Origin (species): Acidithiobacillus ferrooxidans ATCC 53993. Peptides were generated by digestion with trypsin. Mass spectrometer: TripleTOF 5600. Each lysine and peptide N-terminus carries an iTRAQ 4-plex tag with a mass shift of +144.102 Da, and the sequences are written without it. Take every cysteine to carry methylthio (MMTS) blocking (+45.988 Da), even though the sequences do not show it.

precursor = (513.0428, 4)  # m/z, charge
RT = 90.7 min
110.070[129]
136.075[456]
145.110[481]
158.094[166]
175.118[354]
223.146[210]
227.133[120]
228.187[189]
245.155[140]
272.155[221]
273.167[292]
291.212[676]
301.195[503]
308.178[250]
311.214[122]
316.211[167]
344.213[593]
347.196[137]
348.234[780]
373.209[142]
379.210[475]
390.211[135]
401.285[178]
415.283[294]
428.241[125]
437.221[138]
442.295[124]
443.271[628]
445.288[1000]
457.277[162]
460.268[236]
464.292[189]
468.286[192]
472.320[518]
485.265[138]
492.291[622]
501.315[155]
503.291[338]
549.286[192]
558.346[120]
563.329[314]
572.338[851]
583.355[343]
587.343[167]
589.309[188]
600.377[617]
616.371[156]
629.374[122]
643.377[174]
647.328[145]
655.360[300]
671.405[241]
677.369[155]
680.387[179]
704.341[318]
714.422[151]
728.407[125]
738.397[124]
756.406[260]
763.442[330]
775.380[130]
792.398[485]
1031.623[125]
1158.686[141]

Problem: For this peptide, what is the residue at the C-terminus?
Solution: Lysine, K.

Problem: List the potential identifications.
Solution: YALANDVAKLDAAPGK - 99%

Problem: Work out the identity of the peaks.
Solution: {"136.08": "Imm-Y", "145.11": "cleaved tag", "223.15": "y_3^2", "291.21": "y_1", "308.18": "b_1", "348.23": "y_2", "379.21": "b_2", "445.29": "y_3", "464.29": "a_3", "492.29": "b_3", "501.32": "int(KLD)", "563.33": "b_4", "677.37": "b_5", "775.38": "b_6-NH3", "792.40": "b_6", "1158.69": "y_9"}

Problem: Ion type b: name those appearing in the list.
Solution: b1, b2, b3, b4, b5 and b6.

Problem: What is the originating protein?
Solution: aminomethyltransferase (gcvT, A0A2W1KRQ0), residues 72 to 87.